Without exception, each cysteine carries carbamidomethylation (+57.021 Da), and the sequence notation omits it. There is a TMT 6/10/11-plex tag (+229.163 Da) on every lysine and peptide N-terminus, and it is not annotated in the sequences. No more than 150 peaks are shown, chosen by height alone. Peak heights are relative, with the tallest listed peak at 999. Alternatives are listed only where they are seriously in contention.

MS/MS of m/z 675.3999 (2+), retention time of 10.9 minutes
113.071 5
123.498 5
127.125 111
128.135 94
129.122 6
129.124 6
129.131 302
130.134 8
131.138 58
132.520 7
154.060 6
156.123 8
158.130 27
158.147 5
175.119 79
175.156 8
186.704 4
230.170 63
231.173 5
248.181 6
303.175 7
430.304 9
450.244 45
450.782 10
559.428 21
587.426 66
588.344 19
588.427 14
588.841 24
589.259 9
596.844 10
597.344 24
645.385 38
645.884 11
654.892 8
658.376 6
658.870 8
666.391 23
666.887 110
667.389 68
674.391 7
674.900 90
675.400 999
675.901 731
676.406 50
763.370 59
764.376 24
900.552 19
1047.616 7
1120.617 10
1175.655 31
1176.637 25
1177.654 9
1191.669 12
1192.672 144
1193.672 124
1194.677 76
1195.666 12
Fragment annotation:
tag reporter: 127.13
tag reporter: 128.14
tag reporter: 129.12
tag reporter: 129.13
tag reporter: 130.13
tag reporter: 131.14
y1: 175.12
whole tag: 230.17
whole tag+i: 231.17
y2: 303.18
y3: 450.24
b4(2+): 450.78
a1: 559.43
b1: 587.43
b6(2+): 588.34
b1+i: 588.43
b6(2+)+i: 588.84
int(PSEFQ): 589.26
prec-18(2+): 666.39
prec-17(2+): 666.89
prec-17(2+)+i: 667.39
prec(2+): 675.40
prec(2+)+i: 675.90
prec(2+)+2i: 676.41
y6: 763.37
y6+i: 764.38
b4: 900.55
b5: 1047.62
First choice: KPSEFQR, 90%
PTMs: only the fixed ones; Chemical formula: C55[13C]8H102N14[15N]2O16; Calculated monoisotopic mass: 1348.7869 Da; Precursor mass error: -1.2 ppm; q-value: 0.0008; Precursor neutral mass: 1348.785 Da

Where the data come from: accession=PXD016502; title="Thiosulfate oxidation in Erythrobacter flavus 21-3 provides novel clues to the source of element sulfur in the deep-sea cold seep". The sample comes from Qipengyuania flava. The protease used was trypsin. The mass spectrometer used was Q Exactive Plus, with HCD as the fragmentation method.